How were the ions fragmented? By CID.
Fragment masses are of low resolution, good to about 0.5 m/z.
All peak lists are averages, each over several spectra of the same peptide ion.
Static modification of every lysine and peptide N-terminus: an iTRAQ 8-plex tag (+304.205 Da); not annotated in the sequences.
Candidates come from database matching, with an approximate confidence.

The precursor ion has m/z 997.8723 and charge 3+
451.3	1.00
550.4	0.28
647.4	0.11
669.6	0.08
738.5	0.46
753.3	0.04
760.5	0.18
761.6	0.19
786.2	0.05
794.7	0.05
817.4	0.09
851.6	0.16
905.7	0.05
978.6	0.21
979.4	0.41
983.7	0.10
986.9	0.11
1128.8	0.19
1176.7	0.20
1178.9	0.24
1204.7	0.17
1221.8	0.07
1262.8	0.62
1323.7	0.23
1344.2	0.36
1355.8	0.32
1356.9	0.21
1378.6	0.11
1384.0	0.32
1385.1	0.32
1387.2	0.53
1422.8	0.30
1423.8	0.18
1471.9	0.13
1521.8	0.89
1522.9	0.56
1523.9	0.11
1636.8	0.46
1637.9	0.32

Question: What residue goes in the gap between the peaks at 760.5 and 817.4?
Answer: Observed difference: 56.9. Matching residue: glycine (G). Residue mass: 57.0.

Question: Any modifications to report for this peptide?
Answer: No, none.

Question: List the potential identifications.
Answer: QTLLGTEEFVVDPEDYITSVK [confident, 99%]

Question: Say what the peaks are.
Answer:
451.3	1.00 y1
550.4	0.28 y2
647.4	0.11 b3
669.6	0.08 unassigned
738.5	0.46 y4
753.3	0.04 unassigned
760.5	0.18 b4
761.6	0.19 b11++
786.2	0.05 unassigned
794.7	0.05 unassigned
817.4	0.09 b5
851.6	0.16 y5
905.7	0.05 unassigned
978.6	0.21 unassigned
979.4	0.41 unassigned
983.7	0.10 unassigned
986.9	0.11 unassigned
1128.8	0.19 unassigned
1176.7	0.20 b8
1178.9	0.24 unassigned
1204.7	0.17 unassigned
1221.8	0.07 b19++
1262.8	0.62 unassigned
1323.7	0.23 b9
1344.2	0.36 unassigned
1355.8	0.32 y9
1356.9	0.21 y9 isotope
1378.6	0.11 unassigned
1384.0	0.32 unassigned
1385.1	0.32 unassigned
1387.2	0.53 unassigned
1422.8	0.30 b10
1423.8	0.18 b10 isotope
1471.9	0.13 unassigned
1521.8	0.89 b11
1522.9	0.56 b11 isotope
1523.9	0.11 unassigned
1636.8	0.46 b12
1637.9	0.32 b12 isotope

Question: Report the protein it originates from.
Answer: Jacalin-related lectin 35 (JAL35, O04309), residues 58 to 78.

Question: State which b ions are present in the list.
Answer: b3, b4, b5, b8, b9, b10, b11, b12 and b19.

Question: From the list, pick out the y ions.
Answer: y1, y2, y4, y5 and y9.

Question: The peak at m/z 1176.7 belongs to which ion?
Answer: The signal at m/z 1176.7 is annotated b8: the first 8 residues (QTLLGTEE), charge 1+.